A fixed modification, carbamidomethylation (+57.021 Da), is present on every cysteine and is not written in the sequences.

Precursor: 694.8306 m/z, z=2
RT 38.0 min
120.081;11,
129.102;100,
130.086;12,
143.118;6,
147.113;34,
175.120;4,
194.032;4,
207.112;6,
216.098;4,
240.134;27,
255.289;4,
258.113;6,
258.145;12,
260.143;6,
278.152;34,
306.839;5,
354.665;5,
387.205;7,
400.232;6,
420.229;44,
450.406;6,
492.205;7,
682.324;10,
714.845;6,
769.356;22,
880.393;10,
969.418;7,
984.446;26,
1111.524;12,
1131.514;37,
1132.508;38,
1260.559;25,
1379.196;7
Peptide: KEFSQSFDAAMK, firm, 99%
Modified residues: none
Formula: C61H93N15O20S
Monoisotopic mass: 1387.6442 Da
Precursor error: +1.8 ppm
Bonds covered: 8 of 11
Source protein: Ubiquitin carboxyl-terminal hydrolase isozyme L5 (UCHL5, Q9Y5K5)
Protein positions: 115-126
Precursor neutral mass: 1387.647 Da
Stretches of unproven order: S4-Q5, F7-D8
Annotation: y1 (147.113) | y2 (278.152) | y4 (420.229) | y6 (682.324) | y7 (769.356) | y9 (984.446) | y10 (1131.514) | y11 (1260.559) | b2 (258.145) | y1-H2O (129.102) | y1-NH3 (130.086) | y2-H2O (260.143) | y8-NH3 (880.393) | b2-H2O (240.134) | b3-H2O (387.205) | int(SQ) (216.098) | immonium F (120.081) | y10 isotope (1132.508)

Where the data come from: organism=Homo sapiens. Fragmentation was carried out by HCD.